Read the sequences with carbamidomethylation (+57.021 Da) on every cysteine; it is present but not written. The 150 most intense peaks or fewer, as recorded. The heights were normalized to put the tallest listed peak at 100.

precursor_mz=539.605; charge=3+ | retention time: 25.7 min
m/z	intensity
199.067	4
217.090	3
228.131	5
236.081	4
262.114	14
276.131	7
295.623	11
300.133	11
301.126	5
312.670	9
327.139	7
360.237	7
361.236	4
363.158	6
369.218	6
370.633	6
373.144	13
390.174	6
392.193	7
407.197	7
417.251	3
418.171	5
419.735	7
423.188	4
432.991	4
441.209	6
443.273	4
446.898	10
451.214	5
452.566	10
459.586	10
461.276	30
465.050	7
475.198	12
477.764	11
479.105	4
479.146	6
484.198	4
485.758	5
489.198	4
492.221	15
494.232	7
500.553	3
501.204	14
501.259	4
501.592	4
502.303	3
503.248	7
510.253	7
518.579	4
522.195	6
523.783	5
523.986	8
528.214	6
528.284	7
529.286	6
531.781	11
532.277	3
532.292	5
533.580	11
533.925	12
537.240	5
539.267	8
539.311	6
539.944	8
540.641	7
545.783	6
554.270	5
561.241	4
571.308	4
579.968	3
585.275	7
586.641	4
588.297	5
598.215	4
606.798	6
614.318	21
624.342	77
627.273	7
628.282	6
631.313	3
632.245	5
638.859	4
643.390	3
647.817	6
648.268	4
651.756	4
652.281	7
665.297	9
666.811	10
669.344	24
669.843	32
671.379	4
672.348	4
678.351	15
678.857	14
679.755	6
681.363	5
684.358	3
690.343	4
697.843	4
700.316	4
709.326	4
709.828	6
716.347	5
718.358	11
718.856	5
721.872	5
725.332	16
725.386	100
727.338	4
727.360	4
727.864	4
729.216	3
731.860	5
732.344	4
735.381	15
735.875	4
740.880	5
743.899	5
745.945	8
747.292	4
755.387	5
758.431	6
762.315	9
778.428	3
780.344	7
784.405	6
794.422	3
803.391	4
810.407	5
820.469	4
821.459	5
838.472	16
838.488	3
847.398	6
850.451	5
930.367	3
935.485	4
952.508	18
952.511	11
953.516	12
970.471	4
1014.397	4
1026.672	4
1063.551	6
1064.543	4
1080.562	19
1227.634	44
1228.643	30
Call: FNQFQNITYTGKR - 0.99
Formula: C73H109N21O21 | Theoretical neutral mass: 1615.8107 Da | Share of listed intensity explained: 48% | Backbone bonds with an ion: 10 of 12 | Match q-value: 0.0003 | Neutral mass: 1615.793 Da
Annotation:
* 228.131 = internal NI
* 262.114 = b2
* 276.131 = internal QF
* 312.670 = y5^2+
* 360.237 = y3
* 361.236 = y3 iso1
* 373.144 = b3-17
* 390.174 = b3
* 419.735 = y7^2+
* 443.273 = y4-18
* 452.566 = y11^3+
* 461.276 = y4
* 531.781 = y9-18^2+
* 533.925 = precursor-17^3+
* 537.240 = b4
* 614.318 = y10^2+
* 624.342 = y5
* 648.268 = b5-17
* 665.297 = b5
* 669.344 = y11-18^2+
* 669.843 = y11-17^2+
* 678.351 = y11^2+
* 678.857 = y11^2+ iso1
* 725.386 = y6
* 735.381 = y12^2+
* 762.315 = b6-17
* 820.469 = y7-18
* 821.459 = y7-17
* 838.472 = y7
* 935.485 = y8-17
* 952.511 = y8
* 953.516 = y8 iso1
* 1063.551 = y9-17
* 1080.562 = y9
* 1227.634 = y10
* 1228.643 = y10 iso1

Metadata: The digesting enzyme was trypsin.